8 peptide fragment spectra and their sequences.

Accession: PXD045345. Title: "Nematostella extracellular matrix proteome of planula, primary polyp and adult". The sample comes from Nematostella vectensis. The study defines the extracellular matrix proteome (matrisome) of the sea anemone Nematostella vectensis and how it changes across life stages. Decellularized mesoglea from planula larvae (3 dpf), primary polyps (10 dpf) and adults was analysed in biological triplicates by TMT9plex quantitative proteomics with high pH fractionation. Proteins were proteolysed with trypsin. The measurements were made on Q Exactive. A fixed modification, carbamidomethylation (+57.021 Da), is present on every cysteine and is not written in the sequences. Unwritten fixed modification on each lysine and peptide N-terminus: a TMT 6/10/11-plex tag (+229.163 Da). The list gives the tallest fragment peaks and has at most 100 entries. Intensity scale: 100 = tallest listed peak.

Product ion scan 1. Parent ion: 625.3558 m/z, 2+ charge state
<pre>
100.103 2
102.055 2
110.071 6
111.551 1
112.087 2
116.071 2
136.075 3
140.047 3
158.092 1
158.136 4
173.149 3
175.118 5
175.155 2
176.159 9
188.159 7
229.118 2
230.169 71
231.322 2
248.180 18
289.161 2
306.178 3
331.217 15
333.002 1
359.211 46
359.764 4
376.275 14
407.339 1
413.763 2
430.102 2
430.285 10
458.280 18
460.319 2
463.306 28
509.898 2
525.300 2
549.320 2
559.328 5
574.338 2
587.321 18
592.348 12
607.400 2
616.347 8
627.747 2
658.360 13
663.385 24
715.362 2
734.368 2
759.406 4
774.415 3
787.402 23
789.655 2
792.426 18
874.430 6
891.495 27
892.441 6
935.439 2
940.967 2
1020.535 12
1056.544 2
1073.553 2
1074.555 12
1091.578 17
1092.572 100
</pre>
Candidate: EVEAESK, 99%
Formula: C48[13C]8H94N10[15N]2O19
Precursor neutral mass: 1248.697 Da
Order not shown by the fragments: none
Explained peaks: 230.169 is tag ion, 359.211 is b1+, 463.306 is y2+, 891.495 is y6+, 663.385 is y4+, 787.402 is b5+, 587.321 is b3+, 458.280 is b2+, 792.426 is y5+, 331.217 is a1+, 376.275 is y1+, 658.360 is b4+, 592.348 is y3+, 430.285 is a2+, 616.347 is p-H2O++, 874.430 is b6+, 559.328 is a3+, 759.406 is a5+, 774.415 is y5-H2O+, 229.118 is internal VE, 574.338 is y3-H2O+, 102.055 is imm. E

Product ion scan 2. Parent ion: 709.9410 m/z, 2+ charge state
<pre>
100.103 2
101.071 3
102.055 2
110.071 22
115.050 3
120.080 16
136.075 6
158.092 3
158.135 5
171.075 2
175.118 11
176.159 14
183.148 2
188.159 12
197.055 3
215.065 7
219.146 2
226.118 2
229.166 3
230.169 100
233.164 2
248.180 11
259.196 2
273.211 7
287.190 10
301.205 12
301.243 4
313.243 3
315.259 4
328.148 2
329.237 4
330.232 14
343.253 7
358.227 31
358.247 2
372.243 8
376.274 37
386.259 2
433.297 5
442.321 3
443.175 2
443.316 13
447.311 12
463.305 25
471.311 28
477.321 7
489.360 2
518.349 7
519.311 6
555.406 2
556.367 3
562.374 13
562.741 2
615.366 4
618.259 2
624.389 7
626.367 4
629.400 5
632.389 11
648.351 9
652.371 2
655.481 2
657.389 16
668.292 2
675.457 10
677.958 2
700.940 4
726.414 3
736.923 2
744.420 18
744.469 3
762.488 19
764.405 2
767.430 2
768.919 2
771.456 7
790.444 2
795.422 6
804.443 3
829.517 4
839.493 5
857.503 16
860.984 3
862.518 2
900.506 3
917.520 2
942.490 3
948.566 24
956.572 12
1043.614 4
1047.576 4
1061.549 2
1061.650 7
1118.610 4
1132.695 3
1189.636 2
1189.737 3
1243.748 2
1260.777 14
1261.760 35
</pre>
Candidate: GAIWSLVSK, 99%
Formula: C61[13C]8H113N13[15N]2O16
Precursor neutral mass: 1417.867 Da
Order not shown by the fragments: none
Explained peaks: 230.169 is tag ion, 376.274 is y1+, 358.227 is b2+, 471.311 is b3+, 463.305 is y2+, 948.566 is y6+, 762.488 is y5+, 744.420 is b5+, 657.389 is b4+, 857.503 is b6+, 330.232 is a2+, 562.374 is y3+, 443.316 is a3+, 956.572 is b7+, 287.190 is b1+, 675.457 is y4+, 1061.650 is y7+, 839.493 is b6-H2O+, 700.940 is p-H2O++, 726.414 is b5-H2O+, 1132.695 is y8+, 259.196 is a1+

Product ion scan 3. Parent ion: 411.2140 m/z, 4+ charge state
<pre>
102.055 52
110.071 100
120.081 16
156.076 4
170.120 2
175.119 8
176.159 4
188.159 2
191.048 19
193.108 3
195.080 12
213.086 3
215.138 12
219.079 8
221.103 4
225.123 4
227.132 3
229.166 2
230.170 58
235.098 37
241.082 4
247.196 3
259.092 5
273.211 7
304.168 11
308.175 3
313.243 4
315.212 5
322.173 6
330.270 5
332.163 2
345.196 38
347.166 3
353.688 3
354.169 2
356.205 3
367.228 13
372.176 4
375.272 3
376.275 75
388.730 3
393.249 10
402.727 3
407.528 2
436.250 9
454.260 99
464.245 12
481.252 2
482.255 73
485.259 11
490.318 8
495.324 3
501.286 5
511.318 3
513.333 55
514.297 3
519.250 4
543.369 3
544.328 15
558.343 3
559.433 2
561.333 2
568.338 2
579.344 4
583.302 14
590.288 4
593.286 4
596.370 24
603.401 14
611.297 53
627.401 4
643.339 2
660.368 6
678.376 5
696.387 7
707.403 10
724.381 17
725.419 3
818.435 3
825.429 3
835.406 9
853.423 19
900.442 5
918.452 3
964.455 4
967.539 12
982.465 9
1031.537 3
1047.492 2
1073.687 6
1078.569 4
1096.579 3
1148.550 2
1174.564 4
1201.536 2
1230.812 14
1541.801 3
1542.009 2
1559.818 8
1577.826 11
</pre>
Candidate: DHELEEM[Oxidation]HK, 99%
Formula: C64[13C]8H114N16[15N]2O23S
Precursor neutral mass: 1640.827 Da
Order not shown by the fragments: none
Explained peaks: 110.071 is imm. H, 454.260 is a2+, 376.275 is y1+, 482.255 is b2+, 230.170 is tag ion, 513.333 is y2+, 611.297 is b3+, 102.055 is imm. E, 345.196 is b1+, 596.370 is y3-CH4SO+, 853.423 is b5+, 724.381 is b4+, 583.302 is a3+, 967.539 is y6-CH4SO+, 464.245 is b2-H2O+, 982.465 is b6+, 835.406 is b5-H2O+, 696.387 is a4+, 322.173 is y3-NH3++, 660.368 is y3+, 259.092 is internal EE, 900.442 is y5-H2O+, 964.455 is b6-H2O+, 593.286 is b3-H2O+, 372.176 is internal ELE, 241.082 is internal EE-H2O, 1096.579 is y7-CH4SO+, 353.688 is b4-H2O++, 825.429 is a5+, 1031.537 is y6+, 495.324 is y2-H2O+, 918.452 is y5+, 643.339 is y3-NH3+

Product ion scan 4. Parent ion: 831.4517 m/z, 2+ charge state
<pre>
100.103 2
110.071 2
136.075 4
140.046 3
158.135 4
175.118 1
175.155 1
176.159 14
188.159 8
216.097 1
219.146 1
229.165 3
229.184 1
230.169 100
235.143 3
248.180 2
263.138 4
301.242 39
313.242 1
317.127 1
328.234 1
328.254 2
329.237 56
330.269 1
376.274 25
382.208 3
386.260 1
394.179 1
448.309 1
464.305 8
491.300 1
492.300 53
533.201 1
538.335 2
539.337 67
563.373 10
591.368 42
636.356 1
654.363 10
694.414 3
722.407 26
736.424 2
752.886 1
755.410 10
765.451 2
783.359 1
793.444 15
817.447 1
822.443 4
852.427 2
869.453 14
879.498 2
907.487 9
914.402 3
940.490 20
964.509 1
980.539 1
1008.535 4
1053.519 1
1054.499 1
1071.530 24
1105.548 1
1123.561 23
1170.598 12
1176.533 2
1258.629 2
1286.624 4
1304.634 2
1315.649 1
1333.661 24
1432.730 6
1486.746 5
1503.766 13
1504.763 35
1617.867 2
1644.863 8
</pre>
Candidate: VYVMANTDYK, 99%
Formula: C70[13C]8H122N14[15N]2O21S
Precursor neutral mass: 1660.889 Da
Order not shown by the fragments: none
Explained peaks: 230.169 is tag ion, 539.337 is y2+, 329.237 is b1+, 492.300 is b2+, 591.368 is b3+, 301.242 is a1+, 722.407 is b4+, 376.274 is y1+, 1071.530 is y7+, 1333.661 is y9+, 1123.561 is b8+, 940.490 is y6+, 793.444 is b5+, 869.453 is y5+, 1170.598 is y8+, 755.410 is y4+, 563.373 is a3+, 654.363 is y3+, 907.487 is b6+, 464.305 is a2+, 136.075 is imm. Y, 1008.535 is b7+, 1286.624 is b9+, 263.138 is internal YV, 822.443 is p-H2O++, 694.414 is a4+, 235.143 is internal YV-CO, 852.427 is y5-NH3+, 765.451 is a5+, 879.498 is a6+, 1258.629 is a9+, 1315.649 is y9-H2O+, 216.097 is internal NT, 1054.499 is y7-NH3+, 1105.548 is b8-H2O+, 1053.519 is y7-H2O+, 636.356 is y3-H2O+, 394.179 is internal YVM, 317.127 is internal MAN, 980.539 is a7+

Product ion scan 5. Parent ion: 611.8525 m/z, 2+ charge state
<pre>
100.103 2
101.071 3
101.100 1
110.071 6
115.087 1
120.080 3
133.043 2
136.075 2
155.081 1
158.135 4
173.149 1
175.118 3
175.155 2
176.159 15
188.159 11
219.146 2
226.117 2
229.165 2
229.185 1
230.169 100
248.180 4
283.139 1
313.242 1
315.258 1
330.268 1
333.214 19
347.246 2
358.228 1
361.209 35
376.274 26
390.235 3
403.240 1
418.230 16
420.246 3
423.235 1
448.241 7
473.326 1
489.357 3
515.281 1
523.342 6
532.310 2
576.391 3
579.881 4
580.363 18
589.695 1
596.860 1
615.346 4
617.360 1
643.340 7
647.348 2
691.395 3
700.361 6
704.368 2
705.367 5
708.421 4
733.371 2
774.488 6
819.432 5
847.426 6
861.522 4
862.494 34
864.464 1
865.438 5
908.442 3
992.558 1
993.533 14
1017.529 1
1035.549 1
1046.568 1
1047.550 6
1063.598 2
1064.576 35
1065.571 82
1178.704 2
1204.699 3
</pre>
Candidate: MGPQGFK, 99%
Formula: C50[13C]8H93N11[15N]2O13S
Precursor neutral mass: 1221.690 Da
Order not shown by the fragments: none
Explained peaks: 230.169 is tag ion, 361.209 is b1+, 862.494 is y6+, 376.274 is y1+, 333.214 is a1+, 580.363 is y3+, 418.230 is b2+, 643.340 is b4+, 700.361 is b5+, 523.342 is y2+, 847.426 is b6+, 819.432 is a6+, 615.346 is a4+, 708.421 is y4+, 691.395 is y4-NH3+, 390.235 is a2+, 120.080 is imm. F, 101.071 is imm. Q, 283.139 is internal GPQ, 515.281 is b3+, 423.235 is y6-NH3++, 403.240 is y5++

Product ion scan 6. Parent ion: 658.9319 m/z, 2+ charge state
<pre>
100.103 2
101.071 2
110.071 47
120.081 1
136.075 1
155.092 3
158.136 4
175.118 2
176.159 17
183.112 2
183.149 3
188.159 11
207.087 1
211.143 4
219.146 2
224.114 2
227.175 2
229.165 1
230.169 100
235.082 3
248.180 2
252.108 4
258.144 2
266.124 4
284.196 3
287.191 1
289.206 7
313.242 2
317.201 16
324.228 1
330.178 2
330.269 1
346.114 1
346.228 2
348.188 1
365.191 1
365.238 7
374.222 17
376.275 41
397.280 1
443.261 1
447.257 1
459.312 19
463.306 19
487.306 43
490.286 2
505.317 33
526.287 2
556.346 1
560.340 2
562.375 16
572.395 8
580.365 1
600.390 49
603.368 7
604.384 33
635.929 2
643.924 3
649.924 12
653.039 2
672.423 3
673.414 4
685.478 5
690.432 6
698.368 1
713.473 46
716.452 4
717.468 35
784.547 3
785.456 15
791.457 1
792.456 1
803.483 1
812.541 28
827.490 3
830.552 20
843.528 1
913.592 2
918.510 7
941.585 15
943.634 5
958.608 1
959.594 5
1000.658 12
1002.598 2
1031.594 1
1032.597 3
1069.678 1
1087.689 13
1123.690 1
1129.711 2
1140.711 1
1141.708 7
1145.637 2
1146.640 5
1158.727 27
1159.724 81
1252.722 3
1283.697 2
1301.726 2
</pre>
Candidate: SGLLLVEK, 99%
Formula: C55[13C]8H111N11[15N]2O16
Precursor neutral mass: 1315.849 Da
Order not shown by the fragments: none
Explained peaks: 230.169 is tag ion, 600.390 is b4+, 713.473 is b5+, 487.306 is b3+, 376.275 is y1+, 717.468 is y4+, 505.317 is y2+, 604.384 is y3+, 812.541 is b6+, 830.552 is y5+, 459.312 is a3+, 374.222 is b2+, 317.201 is b1+, 941.585 is b7+, 649.924 is p-H2O++, 1000.658 is y7+, 572.395 is a4+, 289.206 is a1+, 685.478 is a5+, 943.634 is y6+, 284.196 is internal GLL, 784.547 is a6+, 346.228 is a2+, 913.592 is a7+, 227.175 is internal LL, 397.280 is internal GLLL

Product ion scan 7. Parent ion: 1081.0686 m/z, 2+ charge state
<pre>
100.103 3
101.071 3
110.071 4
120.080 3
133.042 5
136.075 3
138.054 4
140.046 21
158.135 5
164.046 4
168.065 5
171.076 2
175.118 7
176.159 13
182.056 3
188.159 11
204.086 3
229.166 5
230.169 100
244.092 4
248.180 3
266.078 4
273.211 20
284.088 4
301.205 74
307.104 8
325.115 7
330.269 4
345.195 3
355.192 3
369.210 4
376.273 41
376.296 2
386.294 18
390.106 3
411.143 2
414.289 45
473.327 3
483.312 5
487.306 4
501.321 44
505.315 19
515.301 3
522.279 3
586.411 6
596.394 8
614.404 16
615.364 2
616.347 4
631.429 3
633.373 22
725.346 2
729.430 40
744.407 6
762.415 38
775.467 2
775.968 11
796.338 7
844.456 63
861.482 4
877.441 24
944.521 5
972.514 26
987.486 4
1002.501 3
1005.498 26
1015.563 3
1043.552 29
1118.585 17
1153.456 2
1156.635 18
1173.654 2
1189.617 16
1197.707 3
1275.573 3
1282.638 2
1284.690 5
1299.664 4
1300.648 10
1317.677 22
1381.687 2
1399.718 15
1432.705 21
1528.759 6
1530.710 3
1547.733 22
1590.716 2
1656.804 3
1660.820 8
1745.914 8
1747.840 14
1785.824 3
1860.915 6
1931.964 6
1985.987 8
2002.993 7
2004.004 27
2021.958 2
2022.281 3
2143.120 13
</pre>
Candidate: AISIDDQAIQDEQEK, 99%
Formula: C86[13C]8H155N21[15N]2O34
Precursor neutral mass: 2160.123 Da
Order not shown by the fragments: none
Explained peaks: 230.169 is tag ion, 301.205 is b1+, 844.456 is b6+, 414.289 is b2+, 501.321 is b3+, 376.273 is y1+, 729.430 is b5+, 762.415 is y4+, 1043.552 is b8+, 972.514 is b7+, 1005.498 is y6+, 877.441 is y5+, 633.373 is y3+, 1317.677 is y9+, 1547.733 is y11+, 1432.705 is y10+, 273.211 is a1+, 505.315 is y2+, 1156.635 is b9+, 386.294 is a2+, 1118.585 is y7+, 1189.617 is y8+, 614.404 is b4+, 1399.718 is b11+, 1747.840 is y13+, 1300.648 is y9-NH3+, 596.394 is b4-H2O+, 1660.820 is y12+, 1528.759 is b12+, 586.411 is a4+, 1860.915 is y14+, 744.407 is y4-H2O+, 1284.690 is b10+, 483.312 is b3-H2O+, 944.521 is a7+, 1299.664 is y9-H2O+, 616.347 is y3-NH3+, 244.092 is internal DQ, 987.486 is y6-H2O+, 487.306 is y2-H2O+, 473.327 is a3+, 1656.804 is b13+, 101.071 is imm. Q, 1015.563 is a8+, 1530.710 is y11-NH3+, 615.364 is y3-H2O+

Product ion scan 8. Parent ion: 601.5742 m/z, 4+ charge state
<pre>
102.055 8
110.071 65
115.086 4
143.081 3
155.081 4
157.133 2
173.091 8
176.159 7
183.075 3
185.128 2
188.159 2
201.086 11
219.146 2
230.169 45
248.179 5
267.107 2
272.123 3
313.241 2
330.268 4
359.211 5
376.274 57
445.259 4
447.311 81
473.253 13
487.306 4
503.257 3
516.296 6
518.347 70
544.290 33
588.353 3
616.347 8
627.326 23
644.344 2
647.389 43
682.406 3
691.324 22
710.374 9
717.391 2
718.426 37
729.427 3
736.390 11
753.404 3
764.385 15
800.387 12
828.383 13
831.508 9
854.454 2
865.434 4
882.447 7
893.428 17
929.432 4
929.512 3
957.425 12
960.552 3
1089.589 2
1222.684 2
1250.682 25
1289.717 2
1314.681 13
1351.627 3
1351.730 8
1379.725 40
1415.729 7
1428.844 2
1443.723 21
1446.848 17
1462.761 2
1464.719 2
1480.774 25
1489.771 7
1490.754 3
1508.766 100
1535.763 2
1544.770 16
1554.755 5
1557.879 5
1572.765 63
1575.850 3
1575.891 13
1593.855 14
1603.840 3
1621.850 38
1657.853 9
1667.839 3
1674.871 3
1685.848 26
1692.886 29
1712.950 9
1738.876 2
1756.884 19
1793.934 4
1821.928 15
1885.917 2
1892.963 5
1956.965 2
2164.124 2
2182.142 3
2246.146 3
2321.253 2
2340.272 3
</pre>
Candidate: ENAM[Oxidation]HEKEELAEAAK, 99%
Formula: C94[13C]12H174N23[15N]3O34S
Precursor neutral mass: 2402.268 Da
Order not shown by the fragments: none
Explained peaks: 1508.766 is b9-CH4SO+, 447.311 is y2+, 518.347 is y3+, 110.071 is imm. H, 1572.765 is b9+, 376.274 is y1+, 230.169 is tag ion, 647.389 is y4+, 1379.725 is b8-CH4SO+, 1621.850 is b10-CH4SO+, 718.426 is y5+, 544.290 is b3+, 1692.886 is b11-CH4SO+, 1685.848 is b10+, 1250.682 is b7-CH4SO+, 627.326 is b4-CH4SO+, 691.324 is b4+, 1443.723 is b8+, 1756.884 is b11+, 1446.848 is y9+, 893.428 is b6-CH4SO+, 1544.770 is a9+, 1821.928 is b12-CH4SO+, 764.385 is b5-CH4SO+, 1575.891 is y10+, 473.253 is b2+, 1314.681 is b7+, 828.383 is b5+, 800.387 is a5+, 957.425 is b6+, 201.086 is internal AE, 1712.950 is y11+, 831.508 is y6+, 1657.853 is a10+, 173.091 is internal AE-CO, 616.347 is internal EKE, 102.055 is imm. E, 1415.729 is a8+, 516.296 is a3+, 359.211 is b1+, 1554.755 is b9-H2O+, 1892.963 is b13-CH4SO+, 1557.879 is y10-H2O+, 487.306 is internal EK, 115.086 is internal AA-CO, 929.432 is a6+, 445.259 is a2+, 729.427 is internal KEEL, 960.552 is y7+, 753.404 is internal HEKE, 1667.839 is b10-H2O+, 183.075 is internal AE-H2O, 272.123 is internal AEA, 143.081 is internal AA, 1089.589 is y8+, 185.128 is internal LA, 157.133 is internal LA-CO, 1428.844 is y9-H2O+, 1738.876 is b11-H2O+, 267.107 is internal HE, 1956.965 is b13+, 1885.917 is b12+, 644.344 is y13+++